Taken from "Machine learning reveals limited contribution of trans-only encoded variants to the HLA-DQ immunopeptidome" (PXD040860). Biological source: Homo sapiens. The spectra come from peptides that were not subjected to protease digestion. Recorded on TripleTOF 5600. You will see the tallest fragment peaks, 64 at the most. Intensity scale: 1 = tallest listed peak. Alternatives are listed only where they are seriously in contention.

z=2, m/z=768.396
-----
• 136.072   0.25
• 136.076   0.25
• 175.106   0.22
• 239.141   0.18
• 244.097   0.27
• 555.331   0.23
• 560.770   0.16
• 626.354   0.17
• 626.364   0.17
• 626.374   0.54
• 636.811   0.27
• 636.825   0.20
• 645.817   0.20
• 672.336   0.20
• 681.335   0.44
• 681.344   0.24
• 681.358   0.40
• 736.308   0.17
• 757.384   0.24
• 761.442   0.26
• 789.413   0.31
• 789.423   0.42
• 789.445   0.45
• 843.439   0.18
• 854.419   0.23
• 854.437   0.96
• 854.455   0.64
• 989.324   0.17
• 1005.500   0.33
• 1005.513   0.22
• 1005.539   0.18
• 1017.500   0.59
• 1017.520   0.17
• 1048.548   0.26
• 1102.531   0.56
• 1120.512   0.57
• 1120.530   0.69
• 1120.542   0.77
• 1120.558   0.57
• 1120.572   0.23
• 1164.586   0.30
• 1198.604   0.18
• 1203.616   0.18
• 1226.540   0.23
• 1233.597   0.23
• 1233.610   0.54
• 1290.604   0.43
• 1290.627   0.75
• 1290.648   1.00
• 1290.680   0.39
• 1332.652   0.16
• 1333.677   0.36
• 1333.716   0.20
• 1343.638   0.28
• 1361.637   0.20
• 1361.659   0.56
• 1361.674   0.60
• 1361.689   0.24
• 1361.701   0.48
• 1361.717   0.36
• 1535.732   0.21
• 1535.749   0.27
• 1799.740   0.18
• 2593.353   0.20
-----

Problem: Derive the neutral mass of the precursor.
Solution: Computed: 1534.777 Da. Method: (m/z − 1.00728) × 2.

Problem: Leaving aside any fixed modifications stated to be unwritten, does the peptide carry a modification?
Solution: No.

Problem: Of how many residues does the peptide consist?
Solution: Residue count: 15.

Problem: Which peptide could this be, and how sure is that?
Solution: SPTRLAYTDDLGAVG
Reliability: 0.99

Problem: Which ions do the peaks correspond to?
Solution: 136.08 Imm-Y | 175.11 y2 | 555.33 b5 | 560.77 b10++ | 626.36 b6 | 636.81 b12-H2O++ | 645.82 b12++ | 672.34 b13-H2O++ | 681.34 b13++ | 789.42 b7 | 1005.50 b9 | 1102.53 b10-H2O | 1120.53 b10 | 1233.61 b11 | 1290.63 b12 | 1333.68 y13-H2O | 1343.64 b13-H2O | 1361.67 b13 | 1535.75 precursor

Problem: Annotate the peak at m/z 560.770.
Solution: The m/z 560.770 peak is b10++, meaning the first 10 residues (SPTRLAYTDD), charge 2+.

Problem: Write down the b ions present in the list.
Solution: b5, b6, b7, b9, b10, b11, b12 and b13.

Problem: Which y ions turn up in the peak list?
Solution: y2.

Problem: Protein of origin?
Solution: WD repeat domain phosphoinositide-interacting protein 2 (WIPI2, Q9Y4P8), residues 413 to 427.